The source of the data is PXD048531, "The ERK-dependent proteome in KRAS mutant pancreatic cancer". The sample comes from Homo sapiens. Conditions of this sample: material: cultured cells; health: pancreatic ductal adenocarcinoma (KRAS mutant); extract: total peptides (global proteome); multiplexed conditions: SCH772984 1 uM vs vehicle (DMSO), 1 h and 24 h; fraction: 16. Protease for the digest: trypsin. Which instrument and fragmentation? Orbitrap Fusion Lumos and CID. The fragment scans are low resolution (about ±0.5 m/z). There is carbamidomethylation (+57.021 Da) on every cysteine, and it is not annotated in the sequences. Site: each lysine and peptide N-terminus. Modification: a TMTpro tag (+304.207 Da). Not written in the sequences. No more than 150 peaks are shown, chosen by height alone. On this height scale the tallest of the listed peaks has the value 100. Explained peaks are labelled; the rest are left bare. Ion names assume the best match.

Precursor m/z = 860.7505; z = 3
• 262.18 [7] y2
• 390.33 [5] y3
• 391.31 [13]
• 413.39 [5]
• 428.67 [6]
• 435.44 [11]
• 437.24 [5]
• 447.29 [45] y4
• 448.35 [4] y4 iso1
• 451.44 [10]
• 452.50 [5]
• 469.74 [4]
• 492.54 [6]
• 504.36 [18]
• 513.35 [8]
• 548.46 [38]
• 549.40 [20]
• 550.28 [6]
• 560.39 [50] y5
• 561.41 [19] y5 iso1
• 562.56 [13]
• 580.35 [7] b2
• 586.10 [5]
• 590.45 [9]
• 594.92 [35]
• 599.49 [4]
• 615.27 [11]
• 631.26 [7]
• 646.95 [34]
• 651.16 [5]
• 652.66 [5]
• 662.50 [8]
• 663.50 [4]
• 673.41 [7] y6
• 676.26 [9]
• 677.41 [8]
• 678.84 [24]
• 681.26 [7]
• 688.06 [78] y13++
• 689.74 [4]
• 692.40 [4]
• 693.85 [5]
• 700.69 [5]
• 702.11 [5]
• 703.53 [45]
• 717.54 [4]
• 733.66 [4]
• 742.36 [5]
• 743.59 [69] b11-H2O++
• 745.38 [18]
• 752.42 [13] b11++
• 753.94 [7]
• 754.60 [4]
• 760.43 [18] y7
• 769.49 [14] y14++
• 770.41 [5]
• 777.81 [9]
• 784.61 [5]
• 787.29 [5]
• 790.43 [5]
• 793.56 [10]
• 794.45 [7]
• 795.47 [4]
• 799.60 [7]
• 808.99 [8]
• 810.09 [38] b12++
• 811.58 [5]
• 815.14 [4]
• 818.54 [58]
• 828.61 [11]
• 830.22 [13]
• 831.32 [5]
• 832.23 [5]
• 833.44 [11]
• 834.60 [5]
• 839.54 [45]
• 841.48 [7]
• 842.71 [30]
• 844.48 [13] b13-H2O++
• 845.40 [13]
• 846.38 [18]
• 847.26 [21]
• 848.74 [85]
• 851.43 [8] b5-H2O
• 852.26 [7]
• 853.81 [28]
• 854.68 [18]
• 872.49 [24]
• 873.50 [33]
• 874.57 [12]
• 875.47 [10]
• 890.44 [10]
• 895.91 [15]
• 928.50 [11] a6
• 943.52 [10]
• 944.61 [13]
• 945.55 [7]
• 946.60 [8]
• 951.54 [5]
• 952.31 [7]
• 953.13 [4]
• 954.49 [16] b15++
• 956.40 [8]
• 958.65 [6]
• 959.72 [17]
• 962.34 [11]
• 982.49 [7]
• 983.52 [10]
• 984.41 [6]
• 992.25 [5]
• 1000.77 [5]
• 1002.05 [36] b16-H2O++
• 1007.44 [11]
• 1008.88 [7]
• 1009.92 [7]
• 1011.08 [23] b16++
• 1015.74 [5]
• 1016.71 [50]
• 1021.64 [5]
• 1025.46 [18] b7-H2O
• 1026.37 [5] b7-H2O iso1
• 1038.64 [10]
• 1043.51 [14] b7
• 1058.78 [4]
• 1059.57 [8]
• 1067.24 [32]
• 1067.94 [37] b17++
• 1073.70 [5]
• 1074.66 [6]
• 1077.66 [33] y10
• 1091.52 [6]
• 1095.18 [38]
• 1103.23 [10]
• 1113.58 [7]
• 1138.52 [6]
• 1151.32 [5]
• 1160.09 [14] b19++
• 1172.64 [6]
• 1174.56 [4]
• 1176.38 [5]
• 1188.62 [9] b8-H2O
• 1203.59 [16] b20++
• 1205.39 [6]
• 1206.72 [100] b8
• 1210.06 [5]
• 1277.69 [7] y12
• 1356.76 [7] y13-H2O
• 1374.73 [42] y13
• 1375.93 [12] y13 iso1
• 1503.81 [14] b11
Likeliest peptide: FQSDSSSYPTVDSN(+0.98)SLLGQSR
P(correct): 0.85
Next best: none of these 0.15
Formula: C103[13C]7H171N27[15N]2O42; Calculated mass: 2579.2312 Da; Mass error: -0.6 ppm; Explained intensity: 37%; Protein match: Serine/arginine repetitive matrix protein 2 (SRRM2, Q9UQ35); Residues: 1138-1158; Protein's organism: Homo sapiens; Precursor neutral mass: 2579.230 Da